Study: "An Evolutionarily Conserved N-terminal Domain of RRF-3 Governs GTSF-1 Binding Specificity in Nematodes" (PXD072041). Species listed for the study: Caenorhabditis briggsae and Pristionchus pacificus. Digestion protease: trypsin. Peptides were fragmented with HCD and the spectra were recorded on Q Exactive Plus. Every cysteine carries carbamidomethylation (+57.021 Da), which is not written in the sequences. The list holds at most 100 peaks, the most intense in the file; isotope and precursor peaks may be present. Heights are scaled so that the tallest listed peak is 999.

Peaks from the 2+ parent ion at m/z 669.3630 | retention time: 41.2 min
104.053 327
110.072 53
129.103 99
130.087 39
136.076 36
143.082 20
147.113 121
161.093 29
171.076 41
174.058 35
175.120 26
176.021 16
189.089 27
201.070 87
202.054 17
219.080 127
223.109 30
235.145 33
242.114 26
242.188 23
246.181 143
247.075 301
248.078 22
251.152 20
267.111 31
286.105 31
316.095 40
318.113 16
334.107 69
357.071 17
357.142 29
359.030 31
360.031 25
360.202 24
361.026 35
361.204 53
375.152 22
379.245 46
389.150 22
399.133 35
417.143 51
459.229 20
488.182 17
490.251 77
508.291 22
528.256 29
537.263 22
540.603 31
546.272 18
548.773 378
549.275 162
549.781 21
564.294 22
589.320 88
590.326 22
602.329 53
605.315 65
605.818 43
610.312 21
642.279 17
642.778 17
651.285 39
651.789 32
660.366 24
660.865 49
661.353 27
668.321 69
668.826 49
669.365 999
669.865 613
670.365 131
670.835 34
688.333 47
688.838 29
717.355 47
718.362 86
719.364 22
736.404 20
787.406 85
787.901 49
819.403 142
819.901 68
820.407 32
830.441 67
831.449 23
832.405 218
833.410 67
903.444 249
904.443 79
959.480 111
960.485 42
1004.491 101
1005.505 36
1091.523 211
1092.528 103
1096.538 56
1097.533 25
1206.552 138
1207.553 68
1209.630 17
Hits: {"KLHELDLENAR": "99%"}
Modifications: none; Formula: C57H96N18O19; Calculated monoisotopic mass: 1336.7099 Da; Bonds covered: 8 of 10; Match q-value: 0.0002; Observed mass: 1336.711 Da; Order taken from the database: L7-E8, N9-A10
Peak labels: 110.072 is H immonium; 175.120 is y1+; 242.188 is b2+; 360.202 is y3+; 379.245 is b3+; 508.291 is b4+; 548.773 is y9++; 549.275 is y9++ isotope; 549.781 is y9++ 2nd isotope; 602.329 is y5+; 605.315 is y10++; 605.818 is y10++ isotope; 660.366 is p-H2O++; 669.365 is p++; 669.865 is p++ isotope; 670.365 is p++ 2nd isotope; 717.355 is y6+; 736.404 is b6+; 830.441 is y7+; 831.449 is y7+ isotope; 959.480 is y8+; 960.485 is y8+ isotope; 1096.538 is y9+; 1097.533 is y9+ isotope; 1209.630 is y10+
Probable co-eluting peptide: MDSTANEVEDVK (2+), giving 147.113 is y1+; 246.181 is y2+; 247.075 is b2+; 334.107 is b3+; 490.251 is y4+; 589.320 is y5+; 718.362 is y6+; 832.405 is y7+; 903.444 is y8+; 1004.491 is y9+; 1091.523 is y10+; 1206.552 is y11+